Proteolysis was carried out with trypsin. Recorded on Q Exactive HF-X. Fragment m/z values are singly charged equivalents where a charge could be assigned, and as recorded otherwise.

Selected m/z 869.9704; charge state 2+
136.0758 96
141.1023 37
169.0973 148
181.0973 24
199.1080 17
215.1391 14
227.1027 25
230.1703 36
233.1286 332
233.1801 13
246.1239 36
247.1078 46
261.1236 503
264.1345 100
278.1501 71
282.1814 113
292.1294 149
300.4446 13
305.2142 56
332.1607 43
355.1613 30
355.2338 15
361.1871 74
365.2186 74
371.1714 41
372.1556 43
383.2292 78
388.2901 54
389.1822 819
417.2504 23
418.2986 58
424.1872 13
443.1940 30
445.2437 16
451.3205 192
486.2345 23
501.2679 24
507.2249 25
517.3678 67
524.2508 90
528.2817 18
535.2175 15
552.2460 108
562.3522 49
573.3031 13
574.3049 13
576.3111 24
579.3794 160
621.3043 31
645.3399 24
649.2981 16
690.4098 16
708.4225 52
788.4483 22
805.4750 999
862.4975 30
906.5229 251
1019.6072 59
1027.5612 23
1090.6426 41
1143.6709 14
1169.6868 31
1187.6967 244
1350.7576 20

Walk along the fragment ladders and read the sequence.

Precursor at m/z 869.9704 and 2+, hence neutral mass 1737.926 Da.

y ions, from the C-terminus, starting at water plus a proton (19.018):
y1 451.3205: +432.3027 = K(+304.21)
y2 579.3794: +128.0589 = Q
y3 708.4225: +129.0431 = E
y4 805.4750: +97.0525 = P
y5 906.5229: +101.0479 = T
y6 1019.6072: +113.0843 = L/I
y7 1090.6426: +71.0354 = A
y8 1187.6967: +97.0541 = P
y9 1350.7576: +163.0609 = Y
Mass difference, last y ion to MH+: 388.18 = an open gap

b-ion series, N-terminus onward, starting at 1.007 (a proton):
b2 261.1236: +260.1163 = a gap consistent with L/I + M(+15.99), or P + Y
b3 389.1822: +128.0586 = Q
b4 552.2460: +163.0638 = Y
b5 649.2981: +97.0521 = P

From these steps alone: [260.1163]QYPALTPEQK[TMTpro]. L = Leu or Ile.

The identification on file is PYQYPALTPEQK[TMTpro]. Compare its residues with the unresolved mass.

PY weighs 260.116, for the gap of 260.1163.
The whole peptide comes to 1737.926 Da, against 1737.926 measured.

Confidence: very high, 99%
Marked peaks:
  136.0758 Imm-Y
  141.1023 int(PA-28)
  169.0973 int(PA)
  181.0973 int(TP-18)
  199.1080 int(TP)
  215.1391 int(LT)
  227.1027 int(PE)
  233.1286 a2
  261.1236 b2
  264.1345 int(YQ-28)
  282.1814 int(PAL)
  292.1294 int(YQ)
  305.2142 intact tag
  332.1607 int(YPA)
  355.1613 int(PEQ)
  361.1871 a3
  371.1714 b3-18
  372.1556 b3-17
  383.2292 int(PALT)
  389.1822 b3
  445.2437 int(YPAL)
  451.3205 y1
  524.2508 a4
  535.2175 b4-17
  552.2460 b4
  562.3522 y2-17
  579.3794 y2
  621.3043 a5
  649.2981 b5
  690.4098 y3-18
  708.4225 y3
  788.4483 y4-17
  805.4750 y4
  906.5229 y5
  1019.6072 y6
  1090.6426 y7
  1169.6868 y8-18
  1187.6967 y8
  1350.7576 y9